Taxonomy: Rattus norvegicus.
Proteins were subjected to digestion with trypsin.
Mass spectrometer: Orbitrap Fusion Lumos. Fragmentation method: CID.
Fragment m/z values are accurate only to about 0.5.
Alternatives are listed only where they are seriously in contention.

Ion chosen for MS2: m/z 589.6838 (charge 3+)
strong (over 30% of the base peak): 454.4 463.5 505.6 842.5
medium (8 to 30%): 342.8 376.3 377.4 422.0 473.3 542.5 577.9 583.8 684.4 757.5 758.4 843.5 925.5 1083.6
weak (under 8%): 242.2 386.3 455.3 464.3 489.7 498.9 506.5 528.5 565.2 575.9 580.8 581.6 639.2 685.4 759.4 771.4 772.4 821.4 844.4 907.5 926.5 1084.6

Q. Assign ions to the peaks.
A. y4(2+) 342.8, y1 376.3, b6(2+) 422.0, y7-18(2+) 454.4, y7(2+) 463.5, y2 473.3, b9(2+) 542.5, precursor-18(3+) 583.8, y4 684.4, y4+i 685.4, b6 842.5, b6+i 843.5, y7-18 907.5, y7 925.5, y7+i 926.5, b9 1083.6, b9+i 1084.6

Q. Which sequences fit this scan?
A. {"[TMT6plex]-DIISLAPGSPNPK[TMT6plex]": 0.99}

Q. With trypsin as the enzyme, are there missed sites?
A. None.

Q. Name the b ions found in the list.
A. b6 and b9.

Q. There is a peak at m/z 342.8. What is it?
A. Assignment for m/z 342.8: y4(2+), i.e. the last 4 residues (PNPK), charge 2+.